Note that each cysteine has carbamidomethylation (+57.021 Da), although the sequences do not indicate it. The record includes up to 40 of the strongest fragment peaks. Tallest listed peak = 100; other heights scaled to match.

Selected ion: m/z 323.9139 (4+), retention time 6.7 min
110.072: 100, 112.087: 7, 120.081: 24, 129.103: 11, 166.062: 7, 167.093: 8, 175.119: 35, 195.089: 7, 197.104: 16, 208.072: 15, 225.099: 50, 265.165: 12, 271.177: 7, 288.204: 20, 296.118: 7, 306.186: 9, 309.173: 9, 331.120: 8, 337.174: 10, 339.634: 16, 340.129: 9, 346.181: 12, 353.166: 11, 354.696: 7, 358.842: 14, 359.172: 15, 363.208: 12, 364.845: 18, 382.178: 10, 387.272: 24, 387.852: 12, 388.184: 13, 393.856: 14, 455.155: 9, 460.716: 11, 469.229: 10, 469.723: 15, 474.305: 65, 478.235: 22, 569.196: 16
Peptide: LSHDDNHSVLR
Chance of being right: 0.99
Formula: C53H85N19O19
Calculated mass: 1291.6269 Da
Matched intensity: 64%
Bonds covered: 9 of 10
Organism: Homo sapiens
Precursor neutral mass: 1291.626 Da
Order not shown by the fragments: none
Ions assigned: y1+ at 175.119, y2+ at 288.204, y3+ at 387.272, y4+ at 474.305, y5++ at 306.186, y6++ at 363.208, y8++ at 478.235, y9+++ at 364.845, y10+++ at 393.856, y2-NH3+ at 271.177, y6-NH3++ at 354.696, y8-H2O++ at 469.229, y8-NH3++ at 469.723, int. SH-CO at 197.104, int. SH at 225.099, int. SHD at 340.129, int. SHDD at 455.155, imm H at 110.072, imm R-NH3 at 112.087

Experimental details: The sample analysed here came from Homo sapiens. Sample details: material: ejaculated spermatozoa. The digesting enzyme was trypsin. The fragmentation method was HCD.